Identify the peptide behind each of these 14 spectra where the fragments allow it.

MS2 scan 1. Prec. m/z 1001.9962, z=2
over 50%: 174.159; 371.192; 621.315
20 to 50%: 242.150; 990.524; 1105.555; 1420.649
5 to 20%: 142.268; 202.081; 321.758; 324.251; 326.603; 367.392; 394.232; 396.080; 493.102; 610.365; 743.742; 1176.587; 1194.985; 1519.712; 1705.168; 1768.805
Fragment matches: 371.192 b3 | 621.315 y4 | 242.150 b2 | 1420.649 y12 | 1105.555 y9 | 990.524 y8 | 1176.587 y10 | 1519.712 y13
Leading candidate: IQEIVDEAN[+0.9840]GAQLPYWR [0.98]
Modified residues: deamidation on N9
Intensity explained: 62%
Bond coverage: 8 of 16

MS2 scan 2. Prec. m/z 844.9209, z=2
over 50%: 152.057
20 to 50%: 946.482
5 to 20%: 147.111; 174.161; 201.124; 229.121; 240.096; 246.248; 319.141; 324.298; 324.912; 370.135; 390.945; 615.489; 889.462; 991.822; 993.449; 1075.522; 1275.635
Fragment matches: 946.482 y9 | 1075.522 y10 | 1275.635 y12 | 229.121 b2 | 889.462 y8 | 147.111 y1 | 201.124 a2
Leading candidate: IN[+0.9840]GQSLEGASLEEVNK [0.90]
Modified residues: deamidation on N2
Intensity explained: 33%
Bond coverage: 6 of 15

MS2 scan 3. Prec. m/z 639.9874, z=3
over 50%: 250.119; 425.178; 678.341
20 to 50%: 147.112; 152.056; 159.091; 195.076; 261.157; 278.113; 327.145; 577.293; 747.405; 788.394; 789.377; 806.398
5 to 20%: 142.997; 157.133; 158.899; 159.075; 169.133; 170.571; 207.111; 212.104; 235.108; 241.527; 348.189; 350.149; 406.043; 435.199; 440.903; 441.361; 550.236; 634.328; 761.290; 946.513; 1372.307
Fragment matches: 250.119 a2 | 678.341 y7 | 425.178 b3 | 788.394 y8-H2O | 577.293 y6 | 806.398 y8 | 147.112 y1 | 278.113 b2 | 261.157 y2 | 789.377 y8-NH3 | 348.189 y3 | 159.075 internal TG
Leading candidate: NYFLEGSSIVQTGTASNK as its M+2 isotope [0.90]
Modified residues: none
Intensity explained: 51%
Bond coverage: 8 of 17

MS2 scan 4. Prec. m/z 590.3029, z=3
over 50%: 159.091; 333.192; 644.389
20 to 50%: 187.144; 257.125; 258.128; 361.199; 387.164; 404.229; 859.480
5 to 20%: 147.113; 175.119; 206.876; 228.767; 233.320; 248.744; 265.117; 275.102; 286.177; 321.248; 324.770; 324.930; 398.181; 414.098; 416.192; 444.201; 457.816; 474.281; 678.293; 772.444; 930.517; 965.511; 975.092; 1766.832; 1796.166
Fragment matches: 644.389 y5 | 159.091 immonium W | 859.480 y7 | 361.199 y2 | 474.281 y3 | 175.119 y1 | 930.517 y8 | 275.102 b2-H2O | 286.177 internal LTA | 265.117 a2 | 772.444 y6
Leading candidate: EYGMLTAAASQGLIWR as its M+2 isotope [0.90]
Modified residues: none
Intensity explained: 45%
Bond coverage: 7 of 15

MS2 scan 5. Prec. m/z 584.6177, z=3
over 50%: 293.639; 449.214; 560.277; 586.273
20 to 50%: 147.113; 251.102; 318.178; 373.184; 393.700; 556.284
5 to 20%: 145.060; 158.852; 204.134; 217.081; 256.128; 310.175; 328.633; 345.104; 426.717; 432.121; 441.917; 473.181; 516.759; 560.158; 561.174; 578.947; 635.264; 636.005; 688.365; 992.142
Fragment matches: 586.273 b5 | 449.214 b4 | 293.639 b5^2 | 393.700 b7^2 | 147.113 y1 | 578.947 precursor-NH3^3 | 310.175 y2
Leading candidate: [+26.0157]-HGVEHLSTYYTQYK [0.40]

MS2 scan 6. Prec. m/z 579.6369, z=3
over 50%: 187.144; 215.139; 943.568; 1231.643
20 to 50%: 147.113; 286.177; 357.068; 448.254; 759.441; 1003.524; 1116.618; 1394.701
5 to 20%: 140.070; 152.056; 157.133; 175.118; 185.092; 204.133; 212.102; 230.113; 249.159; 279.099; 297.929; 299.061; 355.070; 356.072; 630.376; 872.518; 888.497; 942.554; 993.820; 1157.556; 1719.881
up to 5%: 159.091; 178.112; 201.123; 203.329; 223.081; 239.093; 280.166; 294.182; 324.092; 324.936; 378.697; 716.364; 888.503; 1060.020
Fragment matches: 1231.643 y11 | 1394.701 y12 | 1116.618 y10 | 1003.524 y9 | 448.254 y4 | 147.113 y1 | 212.102 b2-H2O | 230.113 b2 | 888.503 y8 | 716.364 b6-H2O | 294.182 y2
Leading candidate: QTLYDLN[+0.9840]GNRIPGFK [0.98]
Modified residues: deamidation on N7
Intensity explained: 30%
Bond coverage: 9 of 14

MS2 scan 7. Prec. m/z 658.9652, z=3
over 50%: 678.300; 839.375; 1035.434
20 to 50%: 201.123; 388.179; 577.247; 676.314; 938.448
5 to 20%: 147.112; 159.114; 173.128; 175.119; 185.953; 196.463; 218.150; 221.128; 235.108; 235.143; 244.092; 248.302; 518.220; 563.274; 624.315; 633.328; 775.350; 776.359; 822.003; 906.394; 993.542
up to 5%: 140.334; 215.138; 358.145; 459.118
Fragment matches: 678.300 b5 | 1035.434 b8 | 839.375 y7 | 201.123 y2-NH3 | 676.314 y6 | 577.247 y5 | 388.179 b6^2 | 938.448 y8 | 906.394 b7 | 218.150 y2 | 147.112 y1 | 776.359 b6 M+1 | 775.350 b6 | 563.274 b4 | 244.092 internal QD | 518.220 b8^2
Leading candidate: RFMQDPMEVYVDDEAK as its M+2 isotope [0.99]
Modified residues: none
Intensity explained: 79%
Bond coverage: 10 of 15

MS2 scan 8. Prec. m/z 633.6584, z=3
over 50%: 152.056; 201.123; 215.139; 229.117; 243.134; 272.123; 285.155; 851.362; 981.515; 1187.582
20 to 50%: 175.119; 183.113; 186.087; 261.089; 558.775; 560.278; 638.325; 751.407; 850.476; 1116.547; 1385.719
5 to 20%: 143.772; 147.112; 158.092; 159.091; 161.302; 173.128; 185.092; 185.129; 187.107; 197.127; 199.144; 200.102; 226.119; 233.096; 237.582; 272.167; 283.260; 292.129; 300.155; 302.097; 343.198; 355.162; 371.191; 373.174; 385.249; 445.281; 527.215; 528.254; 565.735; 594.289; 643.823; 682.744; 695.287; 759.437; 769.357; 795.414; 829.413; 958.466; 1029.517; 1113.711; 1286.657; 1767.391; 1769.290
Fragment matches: 215.139 a2 | 1187.582 y10 | 243.134 b2 | 272.123 internal GDV | 175.119 y1 | 558.775 y9^2 | 1116.547 y9 | 1385.719 y12 | 300.155 b3 | 958.466 y7 | 1286.657 y11 | 272.167 y2 | 158.092 y1-NH3 | 302.097 internal EGD | 594.289 y10^2 | 643.823 y11^2 | 371.191 internal GDVV | 1029.517 y8 | 795.414 y6 | 385.249 y3
Leading candidate: IEGDVVVASAYSH[+57.0215]ELPR [0.65]; else IEGDVVVASAYSHE[+57.0215]LPR [0.05]
The site of the modification is ambiguous.

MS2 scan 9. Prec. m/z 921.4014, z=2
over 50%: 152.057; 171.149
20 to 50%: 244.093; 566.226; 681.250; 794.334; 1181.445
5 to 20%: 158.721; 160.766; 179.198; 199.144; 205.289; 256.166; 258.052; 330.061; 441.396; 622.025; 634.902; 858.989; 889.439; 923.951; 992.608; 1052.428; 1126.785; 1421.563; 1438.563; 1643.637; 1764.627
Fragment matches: 171.149 a2 | 681.250 y6 | 566.226 y5 | 794.334 y7 | 199.144 b2 | 1052.428 y9 | 1438.563 y12 | 256.166 b3
Leading candidate: VVGFQEEEELDSDC[+57.0215]GK as its M+1 isotope [0.99]
Modified residues: carbamidomethylation on C14
Intensity explained: 36%
Bond coverage: 7 of 15

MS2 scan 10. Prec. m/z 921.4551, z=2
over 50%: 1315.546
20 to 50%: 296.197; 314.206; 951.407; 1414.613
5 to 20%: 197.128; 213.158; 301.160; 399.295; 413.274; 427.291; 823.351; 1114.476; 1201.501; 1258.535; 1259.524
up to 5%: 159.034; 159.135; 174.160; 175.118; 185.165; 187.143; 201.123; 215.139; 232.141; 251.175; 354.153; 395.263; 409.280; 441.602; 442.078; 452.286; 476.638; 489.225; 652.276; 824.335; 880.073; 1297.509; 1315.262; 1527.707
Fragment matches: 296.197 b3-H2O | 314.206 b3 | 413.274 b4 | 1527.707 y14 | 395.263 b4-H2O | 201.123 b2 | 175.118 y1
Leading candidate: ISLVQYGNPNGFSAM[+15.9949]AR as its M+1 isotope [0.40]

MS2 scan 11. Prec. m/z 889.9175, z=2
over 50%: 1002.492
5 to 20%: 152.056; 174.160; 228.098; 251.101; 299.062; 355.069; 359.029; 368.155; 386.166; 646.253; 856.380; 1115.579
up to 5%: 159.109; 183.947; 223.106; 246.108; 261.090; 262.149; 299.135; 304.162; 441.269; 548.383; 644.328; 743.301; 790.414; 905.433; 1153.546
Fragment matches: 1002.492 y9 | 1115.579 y10 | 386.166 b5-H2O | 228.098 b3-H2O | 646.253 b7-H2O | 856.380 b9-H2O | 905.433 y8 | 790.414 y7 | 246.108 b3 | 261.090 internal ME
Leading candidate: SASSAMELPN[+0.9840]EMAQALK [0.85]
Modified residues: deamidation on N10
Intensity explained: 58%
Bond coverage: 5 of 16

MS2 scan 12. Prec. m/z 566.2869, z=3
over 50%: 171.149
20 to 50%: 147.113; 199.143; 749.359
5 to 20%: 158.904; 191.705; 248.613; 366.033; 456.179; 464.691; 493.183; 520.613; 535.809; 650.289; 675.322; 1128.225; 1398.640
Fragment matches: 171.149 a2 | 199.143 b2 | 749.359 y13^2 | 147.113 y1 | 1398.640 y12 | 650.289 y11^2
Leading candidate: VVVVDSDHHGNINYK as its M+1 isotope [0.90]
Modified residues: none
Intensity explained: 72%
Bond coverage: 4 of 14

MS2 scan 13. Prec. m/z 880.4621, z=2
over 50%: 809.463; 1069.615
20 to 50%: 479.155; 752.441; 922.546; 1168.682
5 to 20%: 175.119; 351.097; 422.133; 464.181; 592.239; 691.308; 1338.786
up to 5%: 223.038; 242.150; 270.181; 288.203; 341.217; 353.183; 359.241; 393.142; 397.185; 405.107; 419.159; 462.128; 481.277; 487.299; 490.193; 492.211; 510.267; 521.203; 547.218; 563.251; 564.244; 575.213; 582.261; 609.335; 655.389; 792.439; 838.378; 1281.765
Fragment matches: 809.463 y8 | 1069.615 y10 | 752.441 y7 | 1168.682 y11 | 922.546 y9 | 479.155 b5 | 592.239 b6 | 351.097 b3 | 1338.786 y13 | 422.133 b4 | 691.308 b7 | 175.119 y1 | 359.241 y3 | 564.244 a6 | 1281.765 y12 | 270.181 internal GLV | 487.299 y4 | 341.217 internal AGLV | 575.213 b6-NH3 | 242.150 internal AGL | 288.203 y2 | 223.038 b2 | 655.389 y6 | 838.378 b8 | 462.128 b5-NH3 | 481.277 internal PAQAI | 405.107 b4-NH3 | 792.439 y8-NH3
Leading candidate: C[+47.9847]AQAGLVFIGPPAQAIR [0.85]
Modified residues: trioxidation on C1
Intensity explained: 93%
Bond coverage: 14 of 16

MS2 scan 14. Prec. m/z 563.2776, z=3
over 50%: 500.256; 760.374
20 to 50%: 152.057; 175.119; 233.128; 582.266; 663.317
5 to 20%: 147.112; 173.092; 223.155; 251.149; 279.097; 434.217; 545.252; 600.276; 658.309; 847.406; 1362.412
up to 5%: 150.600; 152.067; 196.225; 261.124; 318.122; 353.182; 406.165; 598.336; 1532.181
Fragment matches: 760.374 y8 | 500.256 y6 | 663.317 y7 | 582.266 b5-H2O | 233.128 internal PY-CO | 600.276 b5 | 223.155 a2 | 847.406 y9 | 173.092 y2 | 251.149 b2 | 261.124 internal PY
Leading candidate: HIDFSLQSPYGGGRPG [0.90]
Modified residues: none
Intensity explained: 69%
Bond coverage: 7 of 15
Peptide ends: one end was not made by the enzyme

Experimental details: The sample is from Caenorhabditis elegans. The sample was digested using trypsin. MS/MS acquired on Q Exactive. Fragment peaks have been charge-reduced to 1+ wherever their charge could be determined.